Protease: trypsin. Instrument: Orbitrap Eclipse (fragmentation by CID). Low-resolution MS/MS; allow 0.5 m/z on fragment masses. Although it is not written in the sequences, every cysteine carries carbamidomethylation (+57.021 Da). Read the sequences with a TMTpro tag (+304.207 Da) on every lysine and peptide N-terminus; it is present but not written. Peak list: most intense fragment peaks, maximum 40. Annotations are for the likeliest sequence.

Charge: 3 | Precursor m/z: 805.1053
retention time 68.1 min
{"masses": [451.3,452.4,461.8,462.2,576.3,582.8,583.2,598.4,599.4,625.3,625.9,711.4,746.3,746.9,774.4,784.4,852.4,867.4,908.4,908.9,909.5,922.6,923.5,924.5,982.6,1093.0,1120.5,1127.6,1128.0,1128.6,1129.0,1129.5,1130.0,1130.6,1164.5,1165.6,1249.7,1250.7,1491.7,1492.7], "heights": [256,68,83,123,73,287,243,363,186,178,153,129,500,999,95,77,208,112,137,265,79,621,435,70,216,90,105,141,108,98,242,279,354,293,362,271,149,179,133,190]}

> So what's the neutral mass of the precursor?
2412.294 Da; that is (m/z − 1.00728) times 3.

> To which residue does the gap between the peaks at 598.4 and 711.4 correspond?
Peak-to-peak difference 113.0; matches leucine or isoleucine (L/I), residue mass 113.1.

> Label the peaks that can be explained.
451.3 [y_1] | 452.4 [y_1+i] | 462.2 [y_5²⁺] | 576.3 [b_2] | 582.8 [b_8²⁺] | 598.4 [y_2] | 599.4 [y_2+i] | 625.3 [y_8²⁺] | 711.4 [y_3] | 746.3 [b_11²⁺] | 774.4 [y_11²⁺] | 852.4 [b_13²⁺] | 867.4 [b_5] | 908.9 [b_14²⁺] | 922.6 [y_5] | 923.5 [y_5+i] | 1164.5 [b_8] | 1165.6 [b_8+i] | 1249.7 [y_8] | 1491.7 [b_11]

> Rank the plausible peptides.
RDYGAPAEPTEPNLFK
Confidence: 0.99
Runners-up: nothing close

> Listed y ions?
y1, y2, y3, y5, y8 and y11.

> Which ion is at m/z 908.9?
m/z 908.9 is assigned as b_14²⁺, that is, the first 14 residues (RDYGAPAEPTEPNL), charge 2+.